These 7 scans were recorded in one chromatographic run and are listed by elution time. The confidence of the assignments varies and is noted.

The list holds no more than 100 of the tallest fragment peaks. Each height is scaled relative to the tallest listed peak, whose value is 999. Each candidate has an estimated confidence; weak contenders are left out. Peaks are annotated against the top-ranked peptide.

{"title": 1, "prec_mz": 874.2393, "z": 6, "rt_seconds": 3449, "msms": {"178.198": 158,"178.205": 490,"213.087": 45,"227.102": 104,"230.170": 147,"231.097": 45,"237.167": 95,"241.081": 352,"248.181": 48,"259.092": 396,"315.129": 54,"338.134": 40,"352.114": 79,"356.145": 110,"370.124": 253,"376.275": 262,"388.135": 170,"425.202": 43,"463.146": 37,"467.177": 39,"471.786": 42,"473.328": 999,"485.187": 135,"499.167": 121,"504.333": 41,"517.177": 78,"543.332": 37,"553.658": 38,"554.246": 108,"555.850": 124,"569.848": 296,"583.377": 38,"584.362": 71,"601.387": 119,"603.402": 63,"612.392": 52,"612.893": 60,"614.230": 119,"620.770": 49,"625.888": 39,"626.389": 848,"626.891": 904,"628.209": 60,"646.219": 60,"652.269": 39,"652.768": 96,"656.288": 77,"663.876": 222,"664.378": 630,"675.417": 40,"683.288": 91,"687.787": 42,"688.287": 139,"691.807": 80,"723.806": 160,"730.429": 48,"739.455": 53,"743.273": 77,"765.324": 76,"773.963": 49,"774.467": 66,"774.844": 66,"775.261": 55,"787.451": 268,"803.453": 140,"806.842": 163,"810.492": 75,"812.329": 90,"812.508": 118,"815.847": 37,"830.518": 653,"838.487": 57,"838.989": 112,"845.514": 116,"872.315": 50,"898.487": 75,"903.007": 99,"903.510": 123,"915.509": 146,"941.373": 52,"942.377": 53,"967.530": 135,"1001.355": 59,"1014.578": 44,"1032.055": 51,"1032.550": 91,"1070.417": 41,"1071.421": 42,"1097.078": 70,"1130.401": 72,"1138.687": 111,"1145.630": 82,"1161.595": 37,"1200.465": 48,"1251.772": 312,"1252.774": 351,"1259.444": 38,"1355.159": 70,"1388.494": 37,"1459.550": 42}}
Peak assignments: y1 +K[+229.1629] at 376.275, y2 +P at 473.328, y2(2+) at 237.167, y3 +Q at 601.387, y4 +E at 730.429, y5 +G at 787.451, y6 +Q at 915.509, y7 +V at 1014.578, b3 +[+229.1629]-EEK[+229.1629] at 845.514, b4(2+) +P at 471.786, b6 +PV at 1138.687, b6(2+) at 569.848, b7 +L at 1251.772, b7(2+) at 626.389, b10(2+) +PPT at 773.963, b11(2+) +E at 838.487, b12(2+) +E at 903.007, b13(2+) +E at 967.530, b14(2+) +E at 1032.055, y3-H2O at 583.377, y3-NH3 at 584.362, y6-NH3 at 898.487, internal QGE at 315.129, internal EEP-H2O at 338.134, internal EEP at 356.145, internal EEE-H2O at 370.124, internal EEE at 388.135, internal PPTE at 425.202, internal EEEP at 485.187, internal EEEE at 517.177, internal PPTEE at 554.246, internal PEEEE at 614.230, internal PPTEEE at 683.288, internal PEEEEE at 743.273, tag ion at 230.170, b7(2+) iso1 at 626.891, b10(2+) iso1 at 774.467, b11(2+) iso1 at 838.989, b12(2+) iso1 at 903.510, b14(2+) iso1 at 1032.550, b7 iso1 at 1252.774
Rank 1: [+229.1629]-EEK[+229.1629]PPVLPPTEEEEEEEEEPEEEEEEEEEEEVQGEQPK[+229.1629] as its M+2 isotope
Estimated probability: 0.90
Next best: nothing close

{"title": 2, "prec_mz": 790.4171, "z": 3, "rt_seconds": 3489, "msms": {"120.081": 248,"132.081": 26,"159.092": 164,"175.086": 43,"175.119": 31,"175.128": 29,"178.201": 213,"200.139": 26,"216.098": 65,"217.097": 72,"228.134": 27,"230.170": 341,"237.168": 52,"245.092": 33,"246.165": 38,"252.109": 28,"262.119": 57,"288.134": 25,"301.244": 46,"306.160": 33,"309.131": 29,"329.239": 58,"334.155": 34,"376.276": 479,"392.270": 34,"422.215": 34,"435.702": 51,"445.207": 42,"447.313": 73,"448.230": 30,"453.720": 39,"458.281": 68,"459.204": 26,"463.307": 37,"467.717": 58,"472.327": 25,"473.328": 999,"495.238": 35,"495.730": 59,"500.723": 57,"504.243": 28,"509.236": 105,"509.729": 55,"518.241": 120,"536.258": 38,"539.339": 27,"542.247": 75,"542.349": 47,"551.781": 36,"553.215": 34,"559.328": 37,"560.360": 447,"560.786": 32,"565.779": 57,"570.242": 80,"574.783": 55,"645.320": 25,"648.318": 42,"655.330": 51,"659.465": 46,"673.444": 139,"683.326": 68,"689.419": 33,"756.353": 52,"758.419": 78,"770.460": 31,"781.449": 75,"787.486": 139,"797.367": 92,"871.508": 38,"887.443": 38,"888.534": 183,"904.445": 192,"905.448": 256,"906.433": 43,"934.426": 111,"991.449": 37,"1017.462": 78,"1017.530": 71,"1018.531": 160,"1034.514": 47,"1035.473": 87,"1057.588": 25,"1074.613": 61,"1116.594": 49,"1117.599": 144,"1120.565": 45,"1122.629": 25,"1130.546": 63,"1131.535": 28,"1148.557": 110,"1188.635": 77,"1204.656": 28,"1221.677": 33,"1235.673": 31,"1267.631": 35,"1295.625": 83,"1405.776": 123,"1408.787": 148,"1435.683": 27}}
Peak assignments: y1 +K[+229.1629] at 376.276, y2 +P at 473.328, y2(2+) at 237.168, y3 +S at 560.360, y4 +L at 673.444, y5 +N at 787.486, y6 +T at 888.534, y7 +W at 1074.613, y8 +F at 1221.677, b2 +FN at 262.119, b6 at 570.242, b7 +I at 683.326, b8 +N at 797.367, b9 +H at 934.426, b9(2+) at 467.717, b10 +T at 1035.473, b10(2+) at 518.241, b11 +I at 1148.557, b11(2+) at 574.783, b12 +F at 1295.625, b12(2+) at 648.318, b16(2+) at 905.448, y3-H2O at 542.349, y5-NH3 at 770.460, y6-NH3 at 871.508, y7-NH3 at 1057.588, y8-NH3 at 1204.656, b2-NH3 at 245.092, b6-NH3 at 553.215, b9-NH3(2+) at 459.204, b10-H2O at 1017.462, b10-H2O(2+) at 509.236, b10-NH3(2+) at 509.729, b11-H2O at 1130.546, b11-NH3 at 1131.535, b11-H2O(2+) at 565.779, a6 at 542.247, a7 at 655.330, a9 at 906.433, a11 at 1120.565, a12 at 1267.631, internal IN-CO at 200.139, internal TN at 216.098, internal IN at 228.134, internal NH at 252.109, internal WT at 288.134, internal FW-CO at 306.160, internal GGGH at 309.131, internal FW at 334.155, internal GHIN at 422.215, immonium F at 120.081, immonium W at 159.092, tag ion at 230.170
Rank 1: FNGGGHINHTIFWTNLSPK[+229.1629]
Estimated probability: 0.99
Next best: nothing close

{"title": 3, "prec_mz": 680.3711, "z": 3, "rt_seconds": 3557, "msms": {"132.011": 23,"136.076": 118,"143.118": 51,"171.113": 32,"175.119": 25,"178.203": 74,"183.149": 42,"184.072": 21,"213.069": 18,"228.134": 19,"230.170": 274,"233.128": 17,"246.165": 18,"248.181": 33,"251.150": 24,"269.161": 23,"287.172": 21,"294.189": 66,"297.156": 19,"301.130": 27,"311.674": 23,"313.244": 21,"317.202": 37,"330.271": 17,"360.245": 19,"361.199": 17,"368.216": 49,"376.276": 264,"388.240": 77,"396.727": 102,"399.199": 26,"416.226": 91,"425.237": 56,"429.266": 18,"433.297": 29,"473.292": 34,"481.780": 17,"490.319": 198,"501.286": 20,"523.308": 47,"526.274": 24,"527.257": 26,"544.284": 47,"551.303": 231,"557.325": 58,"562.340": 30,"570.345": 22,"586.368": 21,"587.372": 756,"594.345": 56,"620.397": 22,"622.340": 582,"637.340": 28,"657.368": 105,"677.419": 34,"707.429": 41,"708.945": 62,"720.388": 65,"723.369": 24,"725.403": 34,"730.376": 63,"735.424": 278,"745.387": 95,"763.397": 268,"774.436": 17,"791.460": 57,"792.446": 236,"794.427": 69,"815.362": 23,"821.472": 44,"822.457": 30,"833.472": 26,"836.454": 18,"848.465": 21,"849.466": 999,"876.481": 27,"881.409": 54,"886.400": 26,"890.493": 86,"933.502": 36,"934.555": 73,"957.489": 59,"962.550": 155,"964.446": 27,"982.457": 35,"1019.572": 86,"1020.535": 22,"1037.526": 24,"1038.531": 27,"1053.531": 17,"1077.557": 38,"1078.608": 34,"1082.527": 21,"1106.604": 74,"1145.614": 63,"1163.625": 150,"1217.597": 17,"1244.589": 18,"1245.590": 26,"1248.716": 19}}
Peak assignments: no ion series assigned
Rank 1: no confident match

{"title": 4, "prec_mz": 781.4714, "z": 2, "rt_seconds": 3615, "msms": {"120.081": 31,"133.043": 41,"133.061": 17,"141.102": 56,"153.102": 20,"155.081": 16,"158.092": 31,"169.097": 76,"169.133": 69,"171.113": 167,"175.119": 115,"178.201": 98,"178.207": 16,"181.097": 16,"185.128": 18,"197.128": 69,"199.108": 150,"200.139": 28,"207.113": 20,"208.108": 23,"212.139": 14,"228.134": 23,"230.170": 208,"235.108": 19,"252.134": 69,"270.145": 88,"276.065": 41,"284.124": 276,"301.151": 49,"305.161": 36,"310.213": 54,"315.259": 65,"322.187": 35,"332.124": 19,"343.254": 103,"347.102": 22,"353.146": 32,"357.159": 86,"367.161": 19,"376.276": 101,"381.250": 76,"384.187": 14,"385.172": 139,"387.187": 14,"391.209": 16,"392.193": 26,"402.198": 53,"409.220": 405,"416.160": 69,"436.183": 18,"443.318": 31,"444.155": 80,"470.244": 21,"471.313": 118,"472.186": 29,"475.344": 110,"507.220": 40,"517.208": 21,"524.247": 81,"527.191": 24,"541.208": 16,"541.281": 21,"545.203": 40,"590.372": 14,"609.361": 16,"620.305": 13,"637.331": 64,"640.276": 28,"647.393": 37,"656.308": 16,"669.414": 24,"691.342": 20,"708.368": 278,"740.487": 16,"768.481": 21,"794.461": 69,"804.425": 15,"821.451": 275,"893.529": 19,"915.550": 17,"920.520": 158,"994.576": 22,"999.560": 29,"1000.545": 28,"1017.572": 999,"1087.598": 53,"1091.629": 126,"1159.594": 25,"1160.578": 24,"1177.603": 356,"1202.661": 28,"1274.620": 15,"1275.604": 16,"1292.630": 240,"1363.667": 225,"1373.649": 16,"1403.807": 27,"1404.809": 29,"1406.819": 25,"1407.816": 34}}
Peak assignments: y1 +K[+229.1629] at 376.276, y2 +V at 475.344, y3 +D at 590.372, y4 +G at 647.393, y5 +F at 794.461, y6 +V at 893.529, y7 +T at 994.576, y8 +P at 1091.629, b1 +[+229.1629]-I at 343.254, b2 +Q at 471.313, b4 +PT at 669.414, b5 +V at 768.481, b6 +F at 915.550, b8 +GD at 1087.598, y9-NH3 at 1202.661, a1 at 315.259, a2 at 443.318, a5 at 740.487, immonium F at 120.081, tag ion at 230.170
Rank 1: [+229.1629]-IQPTVFGDVK[+229.1629]
Estimated probability: 0.90
Next best: nothing close

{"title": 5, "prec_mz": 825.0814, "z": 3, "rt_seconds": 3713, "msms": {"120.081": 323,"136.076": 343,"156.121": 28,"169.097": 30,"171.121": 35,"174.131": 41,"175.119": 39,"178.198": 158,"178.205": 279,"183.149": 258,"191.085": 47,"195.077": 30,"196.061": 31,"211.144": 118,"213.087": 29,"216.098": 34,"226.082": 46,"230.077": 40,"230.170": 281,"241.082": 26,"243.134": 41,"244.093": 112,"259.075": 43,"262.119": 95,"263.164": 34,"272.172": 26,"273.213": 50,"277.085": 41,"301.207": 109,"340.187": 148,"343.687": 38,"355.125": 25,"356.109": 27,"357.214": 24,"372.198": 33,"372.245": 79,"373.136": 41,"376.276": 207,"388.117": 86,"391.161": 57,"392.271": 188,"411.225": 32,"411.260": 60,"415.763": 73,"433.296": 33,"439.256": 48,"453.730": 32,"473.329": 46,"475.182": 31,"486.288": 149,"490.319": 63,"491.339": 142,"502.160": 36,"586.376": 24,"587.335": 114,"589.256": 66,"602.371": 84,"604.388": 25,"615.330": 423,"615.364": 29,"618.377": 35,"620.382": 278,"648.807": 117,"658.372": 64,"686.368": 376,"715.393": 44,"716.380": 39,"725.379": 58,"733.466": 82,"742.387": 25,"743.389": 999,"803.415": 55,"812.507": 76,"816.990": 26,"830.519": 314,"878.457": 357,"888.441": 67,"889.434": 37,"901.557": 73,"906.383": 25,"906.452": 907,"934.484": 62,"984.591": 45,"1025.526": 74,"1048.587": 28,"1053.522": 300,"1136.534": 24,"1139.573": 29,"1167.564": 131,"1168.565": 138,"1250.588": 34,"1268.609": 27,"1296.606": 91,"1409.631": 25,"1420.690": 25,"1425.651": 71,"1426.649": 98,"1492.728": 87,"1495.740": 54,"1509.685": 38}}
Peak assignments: no ion series assigned
Rank 1: none found

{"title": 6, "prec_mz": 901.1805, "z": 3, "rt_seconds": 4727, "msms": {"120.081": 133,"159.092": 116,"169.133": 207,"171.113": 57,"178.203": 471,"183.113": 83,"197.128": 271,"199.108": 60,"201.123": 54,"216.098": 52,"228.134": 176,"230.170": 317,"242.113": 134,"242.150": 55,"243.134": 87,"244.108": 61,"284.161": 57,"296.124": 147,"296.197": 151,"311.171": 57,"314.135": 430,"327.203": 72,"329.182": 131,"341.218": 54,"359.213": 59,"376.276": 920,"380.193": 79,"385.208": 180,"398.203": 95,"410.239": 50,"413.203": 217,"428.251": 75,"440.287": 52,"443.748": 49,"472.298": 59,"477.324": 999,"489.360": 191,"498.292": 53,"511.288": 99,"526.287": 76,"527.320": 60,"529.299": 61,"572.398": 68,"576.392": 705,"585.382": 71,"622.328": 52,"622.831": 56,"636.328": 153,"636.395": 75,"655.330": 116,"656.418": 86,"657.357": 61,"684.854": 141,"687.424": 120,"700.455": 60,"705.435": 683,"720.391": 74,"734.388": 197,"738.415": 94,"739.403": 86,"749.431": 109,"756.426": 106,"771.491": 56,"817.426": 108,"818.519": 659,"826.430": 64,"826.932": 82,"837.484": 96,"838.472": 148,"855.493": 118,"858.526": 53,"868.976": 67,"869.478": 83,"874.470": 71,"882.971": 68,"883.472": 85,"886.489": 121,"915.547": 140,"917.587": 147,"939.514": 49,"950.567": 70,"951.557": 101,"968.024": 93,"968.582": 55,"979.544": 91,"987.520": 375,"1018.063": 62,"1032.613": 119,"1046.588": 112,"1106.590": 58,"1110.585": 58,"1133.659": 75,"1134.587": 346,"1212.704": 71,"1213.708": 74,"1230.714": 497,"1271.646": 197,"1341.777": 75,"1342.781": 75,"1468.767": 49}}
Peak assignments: y1 +K[+229.1629] at 376.276, y2 +T at 477.324, y3 +V at 576.392, y4 +E at 705.435, y5 +L at 818.519, y6 +V at 917.587, y7 +D at 1032.613, y8 +T at 1133.659, y9 +P at 1230.714, b2 +LN at 228.134, b3 +T at 329.182, b5 +SI at 529.299, b6 +Q at 657.357, b7 +V at 756.426, b8 +V at 855.493, b9 +L at 968.582, y4-H2O at 687.424, y9-H2O at 1212.704, b3-H2O at 311.171, b4-H2O at 398.203, b5-H2O at 511.288, b7-H2O at 738.415, b7-NH3 at 739.403, b8-H2O at 837.484, b8-NH3 at 838.472, b9-H2O at 950.567, b9-NH3 at 951.557, internal PT-CO at 171.113, internal SI-H2O at 183.113, internal PT at 199.108, internal SI at 201.123, internal NT at 216.098, internal IQ at 242.150, internal LE at 243.134, internal PTD-H2O at 296.124, internal PTD at 314.135, internal QVV at 327.203, internal IQV at 341.218, internal PTDV at 413.203, internal SIQV at 428.251, internal IQVV at 440.287, internal PTDVL at 526.287, internal PTDVLE at 655.330, tag ion at 230.170, y9-H2O iso1 at 1213.708
Rank 1: LNTSIQVVLLSATMPTDVLEVTK[+229.1629]
Estimated probability: 0.99
Next best: nothing close

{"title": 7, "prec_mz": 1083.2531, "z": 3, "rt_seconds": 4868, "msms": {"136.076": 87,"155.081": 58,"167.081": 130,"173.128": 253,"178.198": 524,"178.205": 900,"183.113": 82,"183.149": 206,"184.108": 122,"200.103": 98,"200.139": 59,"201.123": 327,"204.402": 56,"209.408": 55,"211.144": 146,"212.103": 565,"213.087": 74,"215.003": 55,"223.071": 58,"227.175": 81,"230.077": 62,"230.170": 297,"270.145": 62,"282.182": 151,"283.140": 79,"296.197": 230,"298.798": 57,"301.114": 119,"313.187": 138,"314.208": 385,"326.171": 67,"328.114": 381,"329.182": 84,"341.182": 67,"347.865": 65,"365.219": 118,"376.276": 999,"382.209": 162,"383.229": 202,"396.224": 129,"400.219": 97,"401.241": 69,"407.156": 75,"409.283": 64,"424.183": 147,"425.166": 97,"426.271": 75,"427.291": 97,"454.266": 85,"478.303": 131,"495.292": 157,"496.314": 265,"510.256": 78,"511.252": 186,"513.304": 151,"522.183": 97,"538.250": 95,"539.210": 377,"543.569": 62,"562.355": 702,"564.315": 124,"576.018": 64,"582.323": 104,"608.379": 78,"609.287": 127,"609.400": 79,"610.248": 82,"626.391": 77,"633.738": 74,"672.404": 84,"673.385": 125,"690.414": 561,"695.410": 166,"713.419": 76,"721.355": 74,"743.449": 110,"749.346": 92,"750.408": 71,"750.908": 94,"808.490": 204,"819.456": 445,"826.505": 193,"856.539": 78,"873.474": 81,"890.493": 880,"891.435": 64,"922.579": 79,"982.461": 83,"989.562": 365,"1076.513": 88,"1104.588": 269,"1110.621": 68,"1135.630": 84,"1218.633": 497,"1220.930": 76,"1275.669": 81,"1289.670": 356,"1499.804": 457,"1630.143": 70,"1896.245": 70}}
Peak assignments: y1 +K[+229.1629] at 376.276, y2 +W at 562.355, y3 +Q at 690.414, y4 +E at 819.456, y5 +A at 890.493, y6 +V at 989.562, y7 +D at 1104.588, y8 +N at 1218.633, y9 +A at 1289.670, y11 +PL at 1499.804, y11(2+) at 750.408, b2 +TV at 201.123, b3 +L at 314.208, b4 +L at 427.291, b8 at 826.505, y3-H2O at 672.404, y3-NH3 at 673.385, y5-NH3 at 873.474, b2-H2O at 183.113, b3-H2O at 296.197, b4-H2O at 409.283, b5-H2O at 496.314, b6-H2O at 609.400, b8-H2O at 808.490, a2 at 173.128, internal PL-CO at 183.149, internal PN-CO at 184.108, internal QA at 200.103, internal PL at 211.144, internal PN at 212.103, internal PD at 213.087, internal LL at 227.175, internal ND at 230.077, internal PLA at 282.182, internal APN at 283.140, internal AND at 301.114, internal IQA at 313.187, internal DPL at 326.171, internal PDD at 328.114, internal SIQ at 329.182, internal PLAN at 396.224, internal SIQA at 400.219, internal PNPD at 424.183, internal PDDP at 425.166, internal IQAL at 426.271, internal PLAND at 511.252, internal PDDPL at 538.250, internal PNPDD at 539.210, internal PDDPLA at 609.287, tag ion at 230.170, y11(2+) iso1 at 750.908
Rank 1: TVLLSIQALLSAPNPDDPLANDVAEQWK[+229.1629]
Estimated probability: 0.99
Next best: nothing close

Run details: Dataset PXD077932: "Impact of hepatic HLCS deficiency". The sample is from Mus musculus. Experimental condition: run type: fraction series; material: liver; genotype: Hlcs floxed; time: 24 h fasted; tmt mix: eGFP-injected control and iCre-injected Hlcs liver knockout; fraction: 10. The digest was prepared with trypsin. MS2 spectra: HCD, acquired on Orbitrap Fusion Lumos.